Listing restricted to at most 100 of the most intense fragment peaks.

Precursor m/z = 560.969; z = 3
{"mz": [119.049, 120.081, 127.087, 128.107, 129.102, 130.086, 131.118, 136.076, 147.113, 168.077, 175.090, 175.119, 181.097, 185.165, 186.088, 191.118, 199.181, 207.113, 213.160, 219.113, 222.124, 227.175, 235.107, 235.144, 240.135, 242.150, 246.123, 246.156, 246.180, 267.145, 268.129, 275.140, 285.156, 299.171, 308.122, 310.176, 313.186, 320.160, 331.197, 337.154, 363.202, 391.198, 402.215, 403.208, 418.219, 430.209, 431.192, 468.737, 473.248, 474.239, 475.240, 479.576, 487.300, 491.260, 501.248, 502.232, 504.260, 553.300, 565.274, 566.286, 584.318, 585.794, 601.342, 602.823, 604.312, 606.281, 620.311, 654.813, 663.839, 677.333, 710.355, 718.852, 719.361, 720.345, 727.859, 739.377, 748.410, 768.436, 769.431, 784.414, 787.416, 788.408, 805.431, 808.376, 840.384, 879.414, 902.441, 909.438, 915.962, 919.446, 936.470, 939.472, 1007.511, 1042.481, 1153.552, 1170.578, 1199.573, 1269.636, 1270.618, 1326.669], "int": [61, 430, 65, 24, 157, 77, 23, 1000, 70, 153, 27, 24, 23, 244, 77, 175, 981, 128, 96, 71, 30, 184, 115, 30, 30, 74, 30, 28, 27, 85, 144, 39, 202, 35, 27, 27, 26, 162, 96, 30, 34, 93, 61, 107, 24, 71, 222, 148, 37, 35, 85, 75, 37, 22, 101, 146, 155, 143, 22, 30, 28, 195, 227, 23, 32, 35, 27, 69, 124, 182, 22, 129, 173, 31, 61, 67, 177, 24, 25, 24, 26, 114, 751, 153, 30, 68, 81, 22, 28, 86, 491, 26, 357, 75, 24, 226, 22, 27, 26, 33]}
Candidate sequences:
  LLQGVYAMGFNRPSK	high
Modified residues: none; Intensity explained: 68%; Observed mass: 1679.885 Da; Residues whose order the peaks leave open: P13-S14
What each peak is:
immonium F	120.081
y(1)-H2O	129.102
y(1)-NH3	130.086
immonium Y	136.076
y(1)	147.113
internal QG	186.088
a(2)	199.181
internal YA-CO	207.113
b(2)	227.175
internal YA	235.107
y(4)-H2O++	235.144
internal LQ	242.150
internal QGV	285.156
internal LQG	299.171
y(3)-H2O	313.186
internal GVY	320.160
y(3)	331.197
internal GVYA	391.198
internal FNR	418.219
y(8)++	468.737
internal GFNR	475.240
y(4)	487.300
y(9)++	504.260
y(5)-NH3	584.318
y(10)++	585.794
y(5)	601.342
y(12)++	663.839
y(13)-H2O++	718.852
y(13)-NH3++	719.361
y(13)++	727.859
y(6)	748.410
y(14)++	784.414
y(7)-H2O	787.416
y(7)-NH3	788.408
y(7)	805.431
y(8)-NH3	919.446
y(8)	936.470
y(9)	1007.511
y(10)-NH3	1153.552
y(10)	1170.578
y(11)	1269.636
y(12)	1326.669

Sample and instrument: The sample comes from Homo sapiens. Fragmentation: HCD.